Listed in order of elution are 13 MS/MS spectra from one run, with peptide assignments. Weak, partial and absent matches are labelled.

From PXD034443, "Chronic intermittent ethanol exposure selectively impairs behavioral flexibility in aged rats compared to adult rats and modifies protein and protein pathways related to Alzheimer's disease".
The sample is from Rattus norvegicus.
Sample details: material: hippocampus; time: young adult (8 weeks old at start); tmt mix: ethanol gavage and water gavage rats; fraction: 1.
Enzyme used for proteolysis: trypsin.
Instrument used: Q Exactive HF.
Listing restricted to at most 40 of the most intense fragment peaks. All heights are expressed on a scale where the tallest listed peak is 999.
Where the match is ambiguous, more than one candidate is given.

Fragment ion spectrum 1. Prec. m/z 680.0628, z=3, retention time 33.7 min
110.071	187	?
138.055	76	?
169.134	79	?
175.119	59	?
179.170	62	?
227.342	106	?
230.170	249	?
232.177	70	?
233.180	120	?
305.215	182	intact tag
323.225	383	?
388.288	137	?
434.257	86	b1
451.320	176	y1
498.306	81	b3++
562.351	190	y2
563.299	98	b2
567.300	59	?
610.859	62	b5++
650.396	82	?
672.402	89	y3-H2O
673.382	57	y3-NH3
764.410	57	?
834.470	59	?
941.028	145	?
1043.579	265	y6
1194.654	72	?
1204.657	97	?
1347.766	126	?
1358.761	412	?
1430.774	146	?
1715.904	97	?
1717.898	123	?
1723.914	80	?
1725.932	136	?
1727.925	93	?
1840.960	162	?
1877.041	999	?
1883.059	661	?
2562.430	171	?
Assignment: (+304.21)-EEK(+304.21)PQQQE(-18.01)K(+304.21) (prob. 0.90)
Intensity explained: 20%; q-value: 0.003; Protein's organism: Rattus norvegicus

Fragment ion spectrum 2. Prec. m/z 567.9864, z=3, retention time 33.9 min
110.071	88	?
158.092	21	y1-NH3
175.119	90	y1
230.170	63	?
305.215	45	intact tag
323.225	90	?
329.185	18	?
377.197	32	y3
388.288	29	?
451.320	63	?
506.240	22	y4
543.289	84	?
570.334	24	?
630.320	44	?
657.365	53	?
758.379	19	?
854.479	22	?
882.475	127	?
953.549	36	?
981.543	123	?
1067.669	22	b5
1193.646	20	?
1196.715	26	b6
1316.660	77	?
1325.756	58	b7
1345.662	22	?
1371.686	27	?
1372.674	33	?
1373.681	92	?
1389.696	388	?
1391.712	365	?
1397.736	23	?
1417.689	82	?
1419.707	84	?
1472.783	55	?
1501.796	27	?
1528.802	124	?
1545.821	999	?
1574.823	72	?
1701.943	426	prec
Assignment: (+304.21)-GTTAK(+304.21)EEMAR (prob. 0.75)

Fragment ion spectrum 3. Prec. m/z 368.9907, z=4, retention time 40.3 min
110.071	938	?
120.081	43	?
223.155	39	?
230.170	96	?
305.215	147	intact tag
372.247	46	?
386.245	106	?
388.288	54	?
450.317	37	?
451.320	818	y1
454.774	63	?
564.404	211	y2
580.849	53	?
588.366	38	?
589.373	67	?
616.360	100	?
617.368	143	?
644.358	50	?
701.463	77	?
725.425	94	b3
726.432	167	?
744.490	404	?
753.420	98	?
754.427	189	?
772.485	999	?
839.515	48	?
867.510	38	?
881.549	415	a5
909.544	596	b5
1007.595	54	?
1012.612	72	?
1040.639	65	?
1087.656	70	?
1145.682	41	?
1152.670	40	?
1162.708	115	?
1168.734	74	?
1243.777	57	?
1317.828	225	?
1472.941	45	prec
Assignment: (+304.21)-ERLLALK(+304.21) and a sodium ion in place of a proton (+21.982 Da), position not fixed by the fragments (prob. 0.65)

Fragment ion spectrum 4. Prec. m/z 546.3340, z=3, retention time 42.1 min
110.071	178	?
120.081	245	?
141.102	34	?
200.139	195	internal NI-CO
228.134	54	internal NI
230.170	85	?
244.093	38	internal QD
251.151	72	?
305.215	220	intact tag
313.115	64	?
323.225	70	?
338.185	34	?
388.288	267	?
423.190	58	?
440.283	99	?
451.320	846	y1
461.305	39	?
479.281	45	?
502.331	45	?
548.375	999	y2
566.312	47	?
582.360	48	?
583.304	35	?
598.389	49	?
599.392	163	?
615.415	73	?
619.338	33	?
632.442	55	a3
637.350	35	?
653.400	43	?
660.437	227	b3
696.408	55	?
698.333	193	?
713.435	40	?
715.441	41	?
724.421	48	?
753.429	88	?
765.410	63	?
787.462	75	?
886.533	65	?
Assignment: K(+304.21)NIQDSVPK(+304.21) (prob. 0.25)

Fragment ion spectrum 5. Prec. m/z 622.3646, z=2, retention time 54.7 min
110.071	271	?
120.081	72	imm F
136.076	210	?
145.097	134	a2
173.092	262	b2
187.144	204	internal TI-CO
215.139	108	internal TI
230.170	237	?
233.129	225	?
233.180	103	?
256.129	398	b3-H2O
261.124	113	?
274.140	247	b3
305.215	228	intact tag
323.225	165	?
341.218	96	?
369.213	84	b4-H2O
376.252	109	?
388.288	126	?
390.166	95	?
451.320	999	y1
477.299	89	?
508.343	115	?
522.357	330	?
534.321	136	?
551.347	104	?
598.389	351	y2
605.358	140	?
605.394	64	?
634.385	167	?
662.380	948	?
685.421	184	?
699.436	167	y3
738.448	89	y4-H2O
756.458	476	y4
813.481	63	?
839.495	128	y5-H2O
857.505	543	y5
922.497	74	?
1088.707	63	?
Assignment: TATITGTFK(+304.21) (prob. 0.99)
Intensity explained: 52%; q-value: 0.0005; Protein's organism: Rattus norvegicus

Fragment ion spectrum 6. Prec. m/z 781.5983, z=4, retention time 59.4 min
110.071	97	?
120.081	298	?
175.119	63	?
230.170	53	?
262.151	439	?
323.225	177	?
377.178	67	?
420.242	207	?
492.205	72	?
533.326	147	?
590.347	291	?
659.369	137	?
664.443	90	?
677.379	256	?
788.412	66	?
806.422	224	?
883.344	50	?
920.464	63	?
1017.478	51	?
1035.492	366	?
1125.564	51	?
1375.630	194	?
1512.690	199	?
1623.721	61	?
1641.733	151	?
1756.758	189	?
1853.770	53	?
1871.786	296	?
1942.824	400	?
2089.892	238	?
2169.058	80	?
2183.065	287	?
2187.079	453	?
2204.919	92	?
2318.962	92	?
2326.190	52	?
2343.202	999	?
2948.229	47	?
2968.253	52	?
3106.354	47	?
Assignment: unassigned

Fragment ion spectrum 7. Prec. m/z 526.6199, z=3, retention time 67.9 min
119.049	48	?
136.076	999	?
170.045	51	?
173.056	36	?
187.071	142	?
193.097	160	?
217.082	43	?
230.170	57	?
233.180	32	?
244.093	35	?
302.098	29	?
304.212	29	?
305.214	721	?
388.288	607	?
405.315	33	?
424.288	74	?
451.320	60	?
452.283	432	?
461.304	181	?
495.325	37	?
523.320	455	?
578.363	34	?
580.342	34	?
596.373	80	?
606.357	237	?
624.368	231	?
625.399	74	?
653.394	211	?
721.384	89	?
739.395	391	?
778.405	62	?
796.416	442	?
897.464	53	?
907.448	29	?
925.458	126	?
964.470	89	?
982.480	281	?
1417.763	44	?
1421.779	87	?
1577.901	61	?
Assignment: no reliable match

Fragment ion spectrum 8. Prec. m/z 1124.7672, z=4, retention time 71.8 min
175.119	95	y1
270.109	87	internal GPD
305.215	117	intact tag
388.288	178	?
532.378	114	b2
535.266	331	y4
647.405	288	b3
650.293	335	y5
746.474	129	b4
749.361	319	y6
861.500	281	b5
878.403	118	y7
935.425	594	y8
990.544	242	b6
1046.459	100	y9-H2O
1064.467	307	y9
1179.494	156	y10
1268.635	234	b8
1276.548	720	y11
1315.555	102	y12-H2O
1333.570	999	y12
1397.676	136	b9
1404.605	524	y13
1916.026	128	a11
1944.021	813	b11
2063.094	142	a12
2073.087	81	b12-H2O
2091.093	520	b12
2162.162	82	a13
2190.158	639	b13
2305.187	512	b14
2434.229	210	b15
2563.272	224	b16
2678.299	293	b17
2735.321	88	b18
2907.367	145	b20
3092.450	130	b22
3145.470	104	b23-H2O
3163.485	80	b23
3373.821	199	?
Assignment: K(+304.21)VDVDEYDENK(+304.21)FVDEEDGGDGQAGPDEGEVDSC(+57.02)LR (prob. 0.99)
Intensity explained: 97%; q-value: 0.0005; Protein's organism: Rattus norvegicus

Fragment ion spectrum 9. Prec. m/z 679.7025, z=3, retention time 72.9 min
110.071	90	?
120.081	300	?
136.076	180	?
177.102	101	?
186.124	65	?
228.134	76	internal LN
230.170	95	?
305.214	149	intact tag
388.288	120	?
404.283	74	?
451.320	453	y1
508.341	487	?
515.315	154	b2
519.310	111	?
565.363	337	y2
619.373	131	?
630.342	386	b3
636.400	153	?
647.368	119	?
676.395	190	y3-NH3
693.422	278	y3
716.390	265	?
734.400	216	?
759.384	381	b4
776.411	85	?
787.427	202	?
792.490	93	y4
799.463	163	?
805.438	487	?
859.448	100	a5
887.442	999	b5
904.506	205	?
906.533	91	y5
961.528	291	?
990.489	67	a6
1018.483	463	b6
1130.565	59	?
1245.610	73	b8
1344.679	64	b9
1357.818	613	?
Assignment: (+304.21)-E(-18.01)VDEQMLNVQNK(+304.21) (prob. 0.85)
Intensity explained: 49%; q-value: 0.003
Probable second peptide in the scan: (+304.21)-VDQSAVGFEYQGK(+304.21) (3+, m/z 679.37): y2 508.341, b2 519.310, y3 636.400, b3 647.368, b4 734.400, y4 799.463, b5 805.438, b6 904.506, b7 961.528

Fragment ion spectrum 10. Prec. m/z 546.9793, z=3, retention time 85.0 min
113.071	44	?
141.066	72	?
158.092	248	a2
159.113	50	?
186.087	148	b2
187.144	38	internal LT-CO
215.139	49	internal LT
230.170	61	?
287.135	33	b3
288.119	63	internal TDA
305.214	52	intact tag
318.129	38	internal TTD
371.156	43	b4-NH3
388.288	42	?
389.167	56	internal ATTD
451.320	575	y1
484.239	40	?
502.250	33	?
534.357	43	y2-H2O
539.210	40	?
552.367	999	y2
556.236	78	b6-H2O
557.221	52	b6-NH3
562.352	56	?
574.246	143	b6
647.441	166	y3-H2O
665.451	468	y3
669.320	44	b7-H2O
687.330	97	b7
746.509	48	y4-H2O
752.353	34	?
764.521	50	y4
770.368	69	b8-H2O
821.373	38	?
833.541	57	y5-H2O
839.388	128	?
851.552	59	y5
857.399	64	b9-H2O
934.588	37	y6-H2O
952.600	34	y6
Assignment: NATTDALTSVLTK(+304.21) (prob. 0.99)
Intensity explained: 86%; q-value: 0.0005

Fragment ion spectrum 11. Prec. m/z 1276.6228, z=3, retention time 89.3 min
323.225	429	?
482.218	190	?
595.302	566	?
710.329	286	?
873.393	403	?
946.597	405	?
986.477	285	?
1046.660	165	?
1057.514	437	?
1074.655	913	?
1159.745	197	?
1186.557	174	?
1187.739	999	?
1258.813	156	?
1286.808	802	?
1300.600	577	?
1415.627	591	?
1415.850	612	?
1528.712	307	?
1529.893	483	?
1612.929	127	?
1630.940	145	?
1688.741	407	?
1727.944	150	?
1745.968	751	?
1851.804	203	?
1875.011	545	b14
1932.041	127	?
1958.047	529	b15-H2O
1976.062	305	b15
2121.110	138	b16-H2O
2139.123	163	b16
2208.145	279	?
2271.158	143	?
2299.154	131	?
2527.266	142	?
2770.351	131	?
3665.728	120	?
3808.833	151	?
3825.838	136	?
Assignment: (+304.21)-RAVAENQPFLIEAMTYRIGHHSTSDDSSAYR via the M+1 peak (prob. 0.50); or (+304.21)-RAVAEN(+0.98)QPFLIEAMTYRIGHHSTSDDSSAYR (prob. 0.05)

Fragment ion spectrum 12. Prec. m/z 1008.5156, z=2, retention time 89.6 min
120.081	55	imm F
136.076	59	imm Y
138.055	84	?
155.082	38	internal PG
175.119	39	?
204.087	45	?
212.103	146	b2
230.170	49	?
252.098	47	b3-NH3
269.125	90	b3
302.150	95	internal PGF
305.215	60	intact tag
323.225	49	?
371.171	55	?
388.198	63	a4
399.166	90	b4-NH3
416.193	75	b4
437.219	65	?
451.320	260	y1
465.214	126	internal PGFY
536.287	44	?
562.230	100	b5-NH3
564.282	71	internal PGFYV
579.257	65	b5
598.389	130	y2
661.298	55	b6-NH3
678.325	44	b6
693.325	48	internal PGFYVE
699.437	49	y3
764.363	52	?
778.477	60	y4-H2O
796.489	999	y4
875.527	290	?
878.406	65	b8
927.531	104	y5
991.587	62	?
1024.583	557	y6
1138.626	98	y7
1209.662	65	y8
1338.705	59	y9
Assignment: NPGFYVEANPMPTFK(+304.21) (prob. 0.99)
Intensity explained: 82%; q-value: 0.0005; Protein's organism: Rattus norvegicus

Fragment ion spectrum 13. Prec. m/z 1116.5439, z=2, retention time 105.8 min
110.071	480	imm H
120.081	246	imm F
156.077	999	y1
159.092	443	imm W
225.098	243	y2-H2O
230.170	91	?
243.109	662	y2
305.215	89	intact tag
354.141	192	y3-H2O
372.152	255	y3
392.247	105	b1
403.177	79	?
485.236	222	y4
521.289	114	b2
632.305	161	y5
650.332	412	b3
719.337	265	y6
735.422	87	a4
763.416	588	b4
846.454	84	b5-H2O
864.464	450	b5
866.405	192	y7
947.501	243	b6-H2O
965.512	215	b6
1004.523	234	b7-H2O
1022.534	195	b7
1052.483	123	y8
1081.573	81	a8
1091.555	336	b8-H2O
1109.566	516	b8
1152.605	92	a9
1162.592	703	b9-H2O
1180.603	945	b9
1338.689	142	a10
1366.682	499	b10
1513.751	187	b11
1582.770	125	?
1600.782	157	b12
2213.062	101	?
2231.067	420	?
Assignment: (+304.21)-SEEITTGSAWFSFLESH (prob. 0.99)
Intensity explained: 93%; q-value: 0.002; Protein's organism: Rattus norvegicus; Peptide ends: one end was not made by the enzyme